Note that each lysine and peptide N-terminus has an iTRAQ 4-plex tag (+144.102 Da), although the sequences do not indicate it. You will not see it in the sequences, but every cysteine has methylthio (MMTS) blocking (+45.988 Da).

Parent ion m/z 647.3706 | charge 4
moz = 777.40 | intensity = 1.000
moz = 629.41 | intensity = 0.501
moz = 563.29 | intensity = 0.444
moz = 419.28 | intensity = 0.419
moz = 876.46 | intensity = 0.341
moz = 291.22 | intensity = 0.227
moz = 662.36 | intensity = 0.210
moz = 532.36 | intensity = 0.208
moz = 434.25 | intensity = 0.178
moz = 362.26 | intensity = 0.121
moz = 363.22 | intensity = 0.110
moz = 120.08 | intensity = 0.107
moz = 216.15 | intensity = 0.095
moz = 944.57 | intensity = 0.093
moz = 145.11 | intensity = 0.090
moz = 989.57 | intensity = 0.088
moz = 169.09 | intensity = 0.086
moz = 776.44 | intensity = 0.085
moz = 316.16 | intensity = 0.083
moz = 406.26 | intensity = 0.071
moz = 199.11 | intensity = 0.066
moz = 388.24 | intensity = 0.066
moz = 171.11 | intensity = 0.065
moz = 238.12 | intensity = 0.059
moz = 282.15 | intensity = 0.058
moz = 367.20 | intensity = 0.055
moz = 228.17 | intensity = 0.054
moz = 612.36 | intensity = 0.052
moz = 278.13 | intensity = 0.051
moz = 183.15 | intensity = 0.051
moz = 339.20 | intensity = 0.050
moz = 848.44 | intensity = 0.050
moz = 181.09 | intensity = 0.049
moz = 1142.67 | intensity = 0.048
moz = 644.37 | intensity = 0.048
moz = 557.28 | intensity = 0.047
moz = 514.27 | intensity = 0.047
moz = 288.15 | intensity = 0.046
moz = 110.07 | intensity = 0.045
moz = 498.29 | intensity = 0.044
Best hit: AFAEVDVIVGPTTPTPAFPLGAK, very strong
PTMs: only the fixed ones; Elemental formula: C116[13C]6H192N26[15N]2O33; Theoretical neutral mass: 2585.4349 Da; Precursor error: +7.1 ppm; Bonds covered: 14 of 22; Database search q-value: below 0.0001; Protein match: Glutamyl-tRNA(Gln) amidotransferase subunit A (gatA, A0A2W1K098); Observed mass: 2585.453 Da; Stretches of unproven order: I8-T13, P14-T15, P16-F18
Assignments:
777.40,b(6)+
629.41,y(5)+
563.29,b(4)+
419.28,y(3)+
876.46,b(7)+
291.22,y(1)+
662.36,b(5)+
532.36,y(4)+
434.25,b(3)+
362.26,y(2)+
363.22,b(2)+
120.08,immonium F
216.15,b(1)+
944.57,y(8)+
406.26,a(3)+
199.11,int PT
367.20,int PTPA
1142.67,y(10)+
644.37,b(5)-H2O+
514.27,int PTPAF

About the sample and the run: Sample from Acidithiobacillus ferrooxidans ATCC 53993. Sample details: strain: ATCC 53993; material: cells; itraq mix: control (114), adapted to 100 mM CdSO4 (115), 60 min shock in 75 mM CdSO4 (116). Protease for the digest: trypsin. The peptides were measured on TripleTOF 5600.